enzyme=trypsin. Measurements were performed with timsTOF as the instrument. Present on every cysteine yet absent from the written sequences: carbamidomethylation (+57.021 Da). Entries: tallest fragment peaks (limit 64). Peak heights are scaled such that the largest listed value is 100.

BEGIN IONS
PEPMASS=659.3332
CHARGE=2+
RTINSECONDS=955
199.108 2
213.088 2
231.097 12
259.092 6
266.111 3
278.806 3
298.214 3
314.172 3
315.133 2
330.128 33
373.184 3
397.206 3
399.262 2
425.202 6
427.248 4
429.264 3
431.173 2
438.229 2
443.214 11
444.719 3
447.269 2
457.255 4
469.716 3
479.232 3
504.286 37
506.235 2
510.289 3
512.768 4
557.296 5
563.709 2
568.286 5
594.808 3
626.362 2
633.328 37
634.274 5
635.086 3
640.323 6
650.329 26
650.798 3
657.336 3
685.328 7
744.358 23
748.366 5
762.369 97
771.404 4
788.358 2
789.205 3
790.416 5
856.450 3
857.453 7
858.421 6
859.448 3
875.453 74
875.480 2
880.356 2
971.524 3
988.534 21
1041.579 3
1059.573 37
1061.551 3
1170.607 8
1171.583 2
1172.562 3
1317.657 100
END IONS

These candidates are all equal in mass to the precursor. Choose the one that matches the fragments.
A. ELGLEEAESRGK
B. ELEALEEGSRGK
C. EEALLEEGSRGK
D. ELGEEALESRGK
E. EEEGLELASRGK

C, EEALLEEGSRGK. Matches among the b and y ions: 2 for A, 9 for B, 13 for C, 2 for D and 4 for E.

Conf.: 99%
Peak labels:
| m/z | ion |
|---|---|
| 447.269 | y4+ |
| 504.286 | y5+ |
| 633.328 | y6+ |
| 762.369 | y7+ |
| 875.453 | y8+ |
| 438.229 | y8++ |
| 988.534 | y9+ |
| 1059.573 | y10+ |
| 594.808 | y11++ |
| 259.092 | b2+ |
| 330.128 | b3+ |
| 443.214 | b4+ |
| 685.328 | b6+ |
| 744.358 | y7-H2O+ |
| 857.453 | y8-H2O+ |
| 858.421 | y8-NH3+ |
| 971.524 | y9-NH3+ |
| 1170.607 | y11-H2O+ |
| 1171.583 | y11-NH3+ |
| 425.202 | b4-H2O+ |
| 231.097 | a2+ |
| 650.329 | p-H2O++ |
| 1317.657 | p+ |